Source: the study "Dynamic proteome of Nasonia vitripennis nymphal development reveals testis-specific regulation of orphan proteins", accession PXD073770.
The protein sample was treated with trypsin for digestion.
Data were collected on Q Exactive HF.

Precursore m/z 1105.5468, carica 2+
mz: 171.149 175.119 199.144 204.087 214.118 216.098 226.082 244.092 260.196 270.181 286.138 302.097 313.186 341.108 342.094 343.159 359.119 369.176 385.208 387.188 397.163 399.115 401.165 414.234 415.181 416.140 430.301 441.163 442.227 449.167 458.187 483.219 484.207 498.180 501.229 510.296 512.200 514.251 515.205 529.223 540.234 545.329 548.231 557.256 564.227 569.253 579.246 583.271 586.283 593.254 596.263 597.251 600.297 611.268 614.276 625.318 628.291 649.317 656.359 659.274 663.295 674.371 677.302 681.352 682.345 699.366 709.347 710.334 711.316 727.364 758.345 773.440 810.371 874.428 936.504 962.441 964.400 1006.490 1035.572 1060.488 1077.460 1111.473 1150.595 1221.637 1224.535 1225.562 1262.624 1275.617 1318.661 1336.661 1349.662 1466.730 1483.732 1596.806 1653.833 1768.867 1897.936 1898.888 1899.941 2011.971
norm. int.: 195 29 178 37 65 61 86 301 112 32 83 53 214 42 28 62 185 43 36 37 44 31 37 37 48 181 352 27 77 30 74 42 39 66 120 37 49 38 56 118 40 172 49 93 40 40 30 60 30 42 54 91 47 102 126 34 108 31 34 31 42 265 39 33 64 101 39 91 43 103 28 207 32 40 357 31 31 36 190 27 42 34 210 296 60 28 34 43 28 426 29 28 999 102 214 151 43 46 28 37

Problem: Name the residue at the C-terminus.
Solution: Lysine, K.

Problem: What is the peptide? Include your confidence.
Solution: VVNEDGIFDADVYVEDGIIK
Match confidence: 99%

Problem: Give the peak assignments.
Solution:
* 171.149 = a2
* 199.144 = b2
* 214.118 = int. VN
* 216.098 = int. NE-CO
* 226.082 = int. NE-H2O
* 244.092 = int. NE
* 260.196 = y2
* 286.138 = int. DGI
* 302.097 = int. EDG
* 313.186 = b3
* 341.108 = int. NED-H2O
* 343.159 = int. VNE
* 359.119 = int. NED
* 401.165 = int. DADV
* 414.234 = a4
* 415.181 = int. EDGI
* 416.140 = int. NEDG
* 430.301 = y4
* 442.227 = b4
* 449.167 = int. FDAD
* 458.187 = int. VNED
* 540.234 = b5-NH3
* 545.329 = y5
* 557.256 = b5
* 586.283 = a6
* 596.263 = b6-H2O
* 597.251 = b6-NH3
* 614.276 = b6
* 656.359 = y6-H2O
* 674.371 = y6
* 699.366 = a7
* 709.347 = b7-H2O
* 710.334 = b7-NH3
* 727.364 = b7
* 773.440 = y7
* 874.428 = b8
* 936.504 = y8
* 1035.572 = y9
* 1060.488 = b10
* 1150.595 = y10
* 1221.637 = y11
* 1318.661 = y12-H2O
* 1336.661 = y12
* 1483.732 = y13
* 1596.806 = y14
* 1653.833 = y15
* 1768.867 = y16

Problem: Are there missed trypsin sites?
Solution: No.